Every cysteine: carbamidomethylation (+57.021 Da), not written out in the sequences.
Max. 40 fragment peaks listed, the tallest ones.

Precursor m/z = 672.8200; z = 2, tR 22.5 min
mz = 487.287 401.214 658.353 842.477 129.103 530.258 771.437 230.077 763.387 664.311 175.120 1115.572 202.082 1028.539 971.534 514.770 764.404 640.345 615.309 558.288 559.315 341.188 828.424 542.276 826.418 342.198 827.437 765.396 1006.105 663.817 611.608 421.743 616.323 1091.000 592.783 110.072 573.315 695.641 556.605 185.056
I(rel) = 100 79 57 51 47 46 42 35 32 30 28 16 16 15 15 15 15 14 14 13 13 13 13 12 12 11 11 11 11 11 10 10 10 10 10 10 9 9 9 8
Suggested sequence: DNSGEALKEPER, probability 90%
PTMs: none; Formula: C54H89N17O23; Mass error: -4.7 ppm; Matched intensity: 55%; Cleavages seen: 9 of 11; Protein match: DENN domain-containing protein 2D (DENND2D, Q9H6A0); Residues: 27-38; Neutral mass: 1343.625 Da; Residues the ladder does not order: G4-E5, P10-E11
Annotated peaks:
175.120,y(1)+
202.082,a(2)+
230.077,b(2)+
401.214,y(3)+
421.743,y(7)++
514.770,y(9)++
530.258,y(4)+
558.288,y(10)++
615.309,y(11)++
640.345,y(5)-H2O+
658.353,y(5)+
663.817,precursor-H2O++
664.311,precursor-NH3++
771.437,y(6)+
842.477,y(7)+
1028.539,y(9)+
1115.572,y(10)+

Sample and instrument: Origin (species): Homo sapiens. Peptides were fragmented with HCD.